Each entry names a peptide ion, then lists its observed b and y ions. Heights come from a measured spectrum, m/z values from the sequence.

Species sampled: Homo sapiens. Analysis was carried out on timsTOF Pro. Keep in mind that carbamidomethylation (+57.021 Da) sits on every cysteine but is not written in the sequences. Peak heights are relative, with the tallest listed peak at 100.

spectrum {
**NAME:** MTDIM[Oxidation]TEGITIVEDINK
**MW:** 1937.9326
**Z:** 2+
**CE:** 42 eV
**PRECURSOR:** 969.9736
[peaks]
[261.156, 100] <y2>
[348.122, 35] <b3>
[374.240, 41] <y3>
[461.206, 68] <b4>
[489.267, 63] <y4>
[608.242, 62] <b5>
[618.309, 52] <y5>
[709.290, 25] <b6>
[717.378, 83] <y6>
[830.462, 18] <y7>
[838.332, 58] <b7>
[895.354, 32] <b8>
[931.509, 90] <y8>
[1008.438, 51] <b9>
[1044.594, 55] <y9>
[1101.615, 22] <y10>
[1230.658, 20] <y11>
[1331.705, 22] <y12>
[1478.741, 28] <y13>
}

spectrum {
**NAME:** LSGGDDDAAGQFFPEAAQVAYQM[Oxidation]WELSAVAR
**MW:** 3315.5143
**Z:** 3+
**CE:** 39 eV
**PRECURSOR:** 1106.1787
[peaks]
[246.156, 65] <y2>
[345.224, 28] <y3>
[416.262, 42] <y4>
[430.193, 14] <b5>
[503.294, 67] <y5>
[539.771, 44] <y9 2+>
[603.800, 36] <y10 2+>
[616.378, 32] <y6>
[660.247, 27] <b7>
[685.332, 100] <y11 2+>
[720.851, 17] <y12 2+>
[731.284, 30] <b8>
[745.420, 27] <y7>
[770.385, 36] <y13 2+>
[802.321, 33] <b9>
[834.414, 38] <y14 2+>
[859.343, 20] <b10>
[869.933, 14] <y15 2+>
[931.500, 59] <y8>
[969.973, 60] <y17 2+>
[987.401, 50] <b11>
[1018.499, 69] <y18 2+>
[1078.535, 69] <y9>
[1092.033, 35] <y19 2+>
[1134.470, 7] <b12>
[1165.567, 7] <y20 2+>
[1206.594, 23] <y10>
[1229.597, 25] <y21 2+>
[1258.107, 27] <y22 2+>
[1281.538, 24] <b13>
[1369.657, 23] <y11>
[1440.694, 7] <y12>
}

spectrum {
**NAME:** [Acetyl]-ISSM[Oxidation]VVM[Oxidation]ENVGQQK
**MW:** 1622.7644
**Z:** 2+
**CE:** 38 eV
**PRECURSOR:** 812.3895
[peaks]
[275.171, 52] <y2>
[460.251, 73] <y4>
[477.201, 54] <b4>
[559.320, 13] <y5>
[576.270, 28] <b5>
[673.363, 90] <y6>
[675.338, 29] <b6>
[802.405, 37] <y7>
[822.374, 24] <b7>
[949.441, 32] <y8>
[951.416, 30] <b8>
[1048.509, 46] <y9>
[1147.578, 78] <y10>
[1164.527, 79] <b10>
[1381.645, 57] <y12>
[1477.666, 100] <b13>
}

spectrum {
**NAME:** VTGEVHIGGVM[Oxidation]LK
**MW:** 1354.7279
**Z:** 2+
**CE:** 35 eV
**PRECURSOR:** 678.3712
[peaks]
[260.197, 88] <y2>
[387.187, 30] <b4>
[407.232, 54] <y3>
[486.256, 35] <b5>
[506.301, 21] <y4>
[563.322, 100] <y5>
[620.344, 40] <y6>
[623.315, 73] <b6>
[733.428, 68] <y7>
[736.399, 35] <b7>
[793.420, 37] <b8>
[850.442, 56] <b9>
[870.487, 71] <y8>
[949.510, 11] <b10>
[969.555, 30] <y9>
[1098.598, 31] <y10>
[1155.619, 48] <y11>
[1209.630, 40] <b12>
}

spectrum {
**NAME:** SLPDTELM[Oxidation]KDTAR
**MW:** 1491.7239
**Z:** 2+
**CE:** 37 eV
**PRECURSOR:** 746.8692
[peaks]
[246.156, 10] <y2>
[347.204, 100] <y3>
[462.231, 22] <y4>
[590.326, 56] <y5>
[643.293, 55] <b6>
[737.361, 52] <y6>
[850.445, 48] <y7>
[979.488, 54] <y8>
[1080.535, 52] <y9>
[1195.562, 10] <y10>
[1292.615, 65] <y11>
[1318.620, 60] <b12>
}

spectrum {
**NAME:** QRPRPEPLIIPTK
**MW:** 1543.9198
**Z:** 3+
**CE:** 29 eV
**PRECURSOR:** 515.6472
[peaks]
[248.160, 22] <y2>
[285.167, 15] <b2>
[345.213, 43] <y3>
[382.712, 33] <b6 2+>
[431.238, 19] <b7 2+>
[458.297, 14] <y4>
[487.780, 60] <b8 2+>
[538.321, 19] <b4>
[544.322, 100] <b9 2+>
[571.381, 3] <y5>
[600.864, 60] <b10 2+>
[649.391, 14] <b11 2+>
[699.914, 20] <b12 2+>
[708.938, 18] <y12 2+>
[764.416, 7] <b6>
[910.561, 7] <y8>
[974.553, 19] <b8>
[1087.637, 20] <b9>
}

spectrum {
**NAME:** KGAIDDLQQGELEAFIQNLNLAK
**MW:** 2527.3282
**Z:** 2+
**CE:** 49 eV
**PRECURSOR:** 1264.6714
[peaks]
[445.277, 45] <y4>
[485.272, 58] <b5>
[558.361, 38] <y5>
[600.299, 98] <b6>
[841.441, 100] <b8>
[913.547, 91] <y8>
[969.500, 84] <b9>
[1060.615, 85] <y9>
[1155.564, 91] <b11>
[1268.648, 75] <b12>
}